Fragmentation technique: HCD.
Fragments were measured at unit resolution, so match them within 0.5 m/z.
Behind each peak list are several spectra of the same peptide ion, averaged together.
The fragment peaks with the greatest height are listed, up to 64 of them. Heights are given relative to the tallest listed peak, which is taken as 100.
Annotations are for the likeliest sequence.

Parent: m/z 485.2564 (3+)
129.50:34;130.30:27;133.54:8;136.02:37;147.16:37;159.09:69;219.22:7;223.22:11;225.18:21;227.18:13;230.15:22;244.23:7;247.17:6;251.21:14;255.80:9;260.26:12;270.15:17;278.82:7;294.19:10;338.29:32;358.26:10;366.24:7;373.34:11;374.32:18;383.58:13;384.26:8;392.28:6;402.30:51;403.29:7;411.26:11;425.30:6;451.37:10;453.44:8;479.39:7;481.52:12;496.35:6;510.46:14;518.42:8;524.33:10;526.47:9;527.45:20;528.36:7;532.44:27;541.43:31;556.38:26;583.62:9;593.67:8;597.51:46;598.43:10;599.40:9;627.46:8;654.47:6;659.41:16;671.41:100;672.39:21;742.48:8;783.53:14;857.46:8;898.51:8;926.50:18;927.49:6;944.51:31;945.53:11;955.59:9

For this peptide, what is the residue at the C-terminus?
Lysine (K)

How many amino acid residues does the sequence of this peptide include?
Its length is 13 residues.

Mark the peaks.
147.16 y1; 260.26 y2; 373.34 y3; 510.46 y4; 255.80 y4^2; 597.51 y5; 783.53 y6; 392.28 y6^2; 898.51 y7; 955.59 y8; 244.23 b2; 402.30 b4; 556.38 b6; 278.82 b6^2; 671.41 b7; 857.46 b8; 944.51 b9; 541.43 b10^2; 227.18 b2-NH3; 384.26 b4-H2O; 926.50 b9-H2O; 532.44 b10-H2O^2; 374.32 a4; 479.39 precursor-H2O^3; 159.09 W immonium; 403.29 b4 13C; 598.43 y5 13C; 672.39 b7 13C; 945.53 b9 13C

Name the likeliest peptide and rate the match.
SRGTPGDWSHIIK
Confidence: 0.99